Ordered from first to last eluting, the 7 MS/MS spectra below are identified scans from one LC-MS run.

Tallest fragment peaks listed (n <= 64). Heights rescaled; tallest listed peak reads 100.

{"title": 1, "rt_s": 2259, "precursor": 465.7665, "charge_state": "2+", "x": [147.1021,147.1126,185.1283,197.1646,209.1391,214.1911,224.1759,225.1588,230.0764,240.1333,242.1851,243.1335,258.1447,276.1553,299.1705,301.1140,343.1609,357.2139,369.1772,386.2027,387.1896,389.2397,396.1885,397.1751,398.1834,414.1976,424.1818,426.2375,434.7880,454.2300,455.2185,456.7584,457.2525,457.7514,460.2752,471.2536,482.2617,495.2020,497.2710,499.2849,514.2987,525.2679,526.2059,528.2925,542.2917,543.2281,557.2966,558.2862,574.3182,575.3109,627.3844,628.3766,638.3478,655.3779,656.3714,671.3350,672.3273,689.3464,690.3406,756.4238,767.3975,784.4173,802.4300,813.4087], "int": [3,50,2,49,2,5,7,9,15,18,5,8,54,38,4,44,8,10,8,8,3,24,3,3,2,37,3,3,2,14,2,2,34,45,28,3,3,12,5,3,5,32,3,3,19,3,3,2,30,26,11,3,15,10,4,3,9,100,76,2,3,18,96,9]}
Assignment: KIDNALEK
Assignment confidence: 0.99
Error: +0.3 ppm
Identified fragments:
y1: 147.11
y2: 276.16
y3: 389.24
y4: 460.28
y5: 574.32
y6: 689.35
y7: 802.43
b2: 242.19
b3: 357.21
b4: 471.25
b5: 542.29
b6: 655.38
b7: 784.42
y2-18: 258.14
y5-17: 557.30
y6-18: 671.34
b2-18: 224.18
b2-17: 225.16
b4-17: 454.23
b5-17: 525.27
b6-17: 638.35
b7-17: 767.40
a2: 214.19
a5: 514.30
a6: 627.38
a7: 756.42
p-18^2+: 456.76
p-17^2+: 457.25
int AL: 185.13
int DN: 230.08
int LE: 243.13
int NAL: 299.17
int DNA: 301.11
int IDN: 343.16
int IDNA: 414.20

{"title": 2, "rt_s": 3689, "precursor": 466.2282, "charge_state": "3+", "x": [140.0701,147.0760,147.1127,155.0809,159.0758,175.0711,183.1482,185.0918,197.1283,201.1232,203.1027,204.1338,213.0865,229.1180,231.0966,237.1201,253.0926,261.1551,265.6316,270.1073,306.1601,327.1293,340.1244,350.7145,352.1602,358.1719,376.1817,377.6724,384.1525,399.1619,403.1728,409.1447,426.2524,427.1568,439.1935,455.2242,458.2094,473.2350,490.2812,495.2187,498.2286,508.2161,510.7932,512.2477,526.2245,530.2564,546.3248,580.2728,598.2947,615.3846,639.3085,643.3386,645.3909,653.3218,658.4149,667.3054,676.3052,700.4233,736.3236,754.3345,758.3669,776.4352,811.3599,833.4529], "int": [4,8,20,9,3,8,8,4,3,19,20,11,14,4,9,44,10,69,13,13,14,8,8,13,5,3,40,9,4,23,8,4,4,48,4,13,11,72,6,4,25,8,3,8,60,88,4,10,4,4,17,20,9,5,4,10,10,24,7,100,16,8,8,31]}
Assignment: SSDHVIDLGPDGGK
Assignment confidence: 0.99
Error: -0.2 ppm
Identified fragments:
y1: 147.11
y2: 204.13
y3: 261.16
y4: 376.18
y5: 473.24
y5^2+: 237.12
y6: 530.26
y6^2+: 265.63
y7: 643.34
y8: 758.37
b2: 175.07
b4: 427.16
b5: 526.22
b6: 639.31
b7: 754.33
b7^2+: 377.67
y4-18: 358.17
y5-18: 455.22
y6-18: 512.25
b4-18: 409.14
b5-18: 508.22
b7-18: 736.32
a2: 147.08
a4: 399.16
a5: 498.23
int GP: 155.08
int PD-28: 185.09
int ID-28: 201.12
int PD: 213.09
int ID: 229.12
int DH: 253.09
int GPD: 270.11
int GPDG: 327.13
int SDH: 340.12
int DHV: 352.16
int SDHV: 439.19
Likely also present: VGMVNTLAK [z=2] - y5 546.32, y6 645.39, y7 776.44, y8 833.45

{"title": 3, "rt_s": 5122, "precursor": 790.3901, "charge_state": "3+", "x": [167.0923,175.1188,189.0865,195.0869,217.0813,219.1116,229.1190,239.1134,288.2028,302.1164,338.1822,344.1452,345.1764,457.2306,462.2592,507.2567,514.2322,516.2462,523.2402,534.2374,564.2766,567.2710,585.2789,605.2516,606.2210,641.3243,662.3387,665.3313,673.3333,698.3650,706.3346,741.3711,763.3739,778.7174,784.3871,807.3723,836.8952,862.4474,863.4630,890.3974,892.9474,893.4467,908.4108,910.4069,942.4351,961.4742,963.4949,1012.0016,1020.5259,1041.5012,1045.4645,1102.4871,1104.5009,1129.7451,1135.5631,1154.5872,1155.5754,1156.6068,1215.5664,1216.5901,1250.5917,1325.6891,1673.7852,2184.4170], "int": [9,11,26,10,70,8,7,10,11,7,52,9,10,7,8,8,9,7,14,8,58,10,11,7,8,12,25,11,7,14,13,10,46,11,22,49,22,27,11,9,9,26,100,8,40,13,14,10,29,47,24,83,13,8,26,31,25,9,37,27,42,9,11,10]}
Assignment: FAQTHIDEVIIGHTNEPEYR
Assignment confidence: 0.99
Error: +1.6 ppm
Identified fragments:
y1: 175.12
y2: 338.18
y4: 564.28
y6: 807.37
y7: 908.41
y8: 1045.46
y8^2+: 523.24
y9: 1102.49
y10: 1215.57
y15^2+: 892.95
y16^2+: 961.47
y17^2+: 1012.00
y19^3+: 741.37
b2: 219.11
b5: 585.28
b6: 698.37
b8: 942.44
b9: 1041.50
b10: 1154.59
y7-18: 890.40
y8-18^2+: 514.23
b5-18: 567.27
p-18^3+: 784.39
int GH-28: 167.09
int GH: 195.09
int ID: 229.12
int TH: 239.11
int DEV: 344.15
int IDEV: 457.23

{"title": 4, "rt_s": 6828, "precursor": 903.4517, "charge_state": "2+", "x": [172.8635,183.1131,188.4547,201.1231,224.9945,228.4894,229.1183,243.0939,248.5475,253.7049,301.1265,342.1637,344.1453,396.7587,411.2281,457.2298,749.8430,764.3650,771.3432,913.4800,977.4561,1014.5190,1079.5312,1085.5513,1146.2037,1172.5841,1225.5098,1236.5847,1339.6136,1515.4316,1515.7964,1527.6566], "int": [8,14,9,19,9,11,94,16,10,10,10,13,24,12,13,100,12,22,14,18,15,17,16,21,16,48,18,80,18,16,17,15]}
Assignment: LDLDISATNVQNM(ox)IDK
Assignment confidence: 0.90
Error: +0.6 ppm
Identified fragments:
y6: 764.37
y8: 977.46
y11: 1236.58
b2: 229.12
b4: 457.23
y8-64: 913.48
y9-64: 1014.52
y10-64: 1085.55
y11-64: 1172.58
a2: 201.12
int DLD: 344.15

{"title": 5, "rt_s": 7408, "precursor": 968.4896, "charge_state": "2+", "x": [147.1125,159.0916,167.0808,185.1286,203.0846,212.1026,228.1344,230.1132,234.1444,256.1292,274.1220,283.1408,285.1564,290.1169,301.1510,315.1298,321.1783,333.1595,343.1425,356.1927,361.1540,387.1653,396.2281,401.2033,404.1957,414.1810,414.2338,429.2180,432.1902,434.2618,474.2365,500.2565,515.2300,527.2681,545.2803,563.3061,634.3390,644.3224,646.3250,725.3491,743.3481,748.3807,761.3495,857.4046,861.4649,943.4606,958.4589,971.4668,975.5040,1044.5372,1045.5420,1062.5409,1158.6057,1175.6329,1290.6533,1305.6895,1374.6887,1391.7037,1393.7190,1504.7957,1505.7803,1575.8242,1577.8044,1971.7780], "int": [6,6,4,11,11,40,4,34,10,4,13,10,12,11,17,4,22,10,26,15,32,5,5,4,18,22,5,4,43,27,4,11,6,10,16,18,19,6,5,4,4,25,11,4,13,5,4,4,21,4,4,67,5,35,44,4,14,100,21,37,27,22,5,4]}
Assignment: ASAMAITDISNLNAELSSK
Assignment confidence: 0.99
Error: +1.4 ppm
Identified fragments:
y1: 147.11
y2: 234.14
y3: 321.18
y4: 434.26
y5: 563.31
y6: 634.34
y7: 748.38
y8: 861.46
y9: 975.50
y10: 1062.54
y11: 1175.63
y12: 1290.65
y13: 1391.70
y14: 1504.80
y15: 1575.82
b3: 230.11
b4: 361.15
b5: 432.19
b6: 545.28
b7: 646.33
b8: 761.35
y10-18: 1044.54
y11-17: 1158.61
y13-17: 1374.69
b3-18: 212.10
b4-18: 343.14
b5-18: 414.18
b6-18: 527.27
b8-18: 743.35
b10-18: 943.46
a4: 333.16
a5: 404.20
int AI: 185.13
int AM: 203.08
int NL: 228.13
int AMA: 274.12
int SAM: 290.12
int NAE: 315.13
int AITD: 401.20
y10-18 isotope: 1045.54

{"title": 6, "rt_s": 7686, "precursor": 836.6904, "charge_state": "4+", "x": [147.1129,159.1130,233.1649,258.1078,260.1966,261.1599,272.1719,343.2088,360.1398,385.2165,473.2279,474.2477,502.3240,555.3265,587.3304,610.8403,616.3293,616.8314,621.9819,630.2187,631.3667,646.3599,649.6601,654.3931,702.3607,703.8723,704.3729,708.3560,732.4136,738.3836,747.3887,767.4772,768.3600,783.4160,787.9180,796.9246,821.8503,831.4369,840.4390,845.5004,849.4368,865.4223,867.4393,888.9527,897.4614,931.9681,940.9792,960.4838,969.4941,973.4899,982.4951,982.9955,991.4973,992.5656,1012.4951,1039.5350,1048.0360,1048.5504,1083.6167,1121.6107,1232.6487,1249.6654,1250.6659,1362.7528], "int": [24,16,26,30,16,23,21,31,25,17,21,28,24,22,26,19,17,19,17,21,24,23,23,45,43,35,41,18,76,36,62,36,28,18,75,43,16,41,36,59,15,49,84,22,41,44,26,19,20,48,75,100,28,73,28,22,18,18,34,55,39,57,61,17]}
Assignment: RIDAVVISTQHADSVSNSTIQEFITEELIK
Assignment confidence: 0.99
Error: +0.5 ppm
Identified fragments:
y1: 147.11
y2: 260.20
y4: 502.32
y5: 631.37
y6: 732.41
y7: 845.50
y8: 992.57
y9: 1121.61
y10: 1249.67
y11: 1362.75
b3: 385.22
b5: 555.33
b6: 654.39
b7: 767.48
b10: 1083.62
b11^2+: 610.84
b12^2+: 646.36
b13^2+: 703.87
b14^2+: 747.39
b15^2+: 796.92
b16^2+: 840.44
b17^2+: 897.46
b18^2+: 940.98
b19^2+: 991.50
b20^2+: 1048.04
y10-17: 1232.65
y10-18^2+: 616.33
b14-18^2+: 738.38
b15-18^2+: 787.92
b16-18^2+: 831.44
b17-17^2+: 888.95
b18-18^2+: 931.97
b19-18^2+: 982.50
b19-17^2+: 983.00
b20-17^2+: 1039.54
int FI-28: 233.16
int QE: 258.11
int FI: 261.16
int TEE: 360.14
int ITEE: 473.23
y10-18^2+ isotope: 616.83
b13^2+ isotope: 704.37
y10 isotope: 1250.67

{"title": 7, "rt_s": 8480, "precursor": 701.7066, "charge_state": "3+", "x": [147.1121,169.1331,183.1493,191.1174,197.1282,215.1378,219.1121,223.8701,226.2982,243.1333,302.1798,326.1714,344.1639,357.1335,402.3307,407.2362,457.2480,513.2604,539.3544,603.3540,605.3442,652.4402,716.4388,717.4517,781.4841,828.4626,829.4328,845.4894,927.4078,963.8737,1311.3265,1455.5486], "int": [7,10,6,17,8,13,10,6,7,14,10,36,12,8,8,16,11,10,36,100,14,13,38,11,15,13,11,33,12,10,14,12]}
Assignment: FAPIDWVGMGAIELPVM(ox)LK
Assignment confidence: 0.90
Error: +1.7 ppm
Identified fragments:
y1: 147.11
y3: 407.24
y5: 603.35
y5^2+: 302.18
y6: 716.44
y7: 845.49
b2: 219.11
b7: 829.43
y5-64: 539.35
y6-64: 652.44
y7-64: 781.48
y7-17: 828.46
a2: 191.12
int PV-28: 169.13
int PV: 197.13
int IE-28: 215.14
int IE: 243.13
int PID: 326.17
int PVM(ox): 344.16
int LPVM(ox): 457.25

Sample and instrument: Whole cell extracts or sucrose-gradient fractions digested with LysC/trypsin (iST PreOmics kit); nano-LC C18 with DMSO/formic acid gradients; data-dependent positive mode on Q Exactive (HCD) or LTQ Orbitrap Velos (CID); MaxQuant label-free quantification. Proteins were digested with trypsin. For these spectra the fragmentation method was HCD.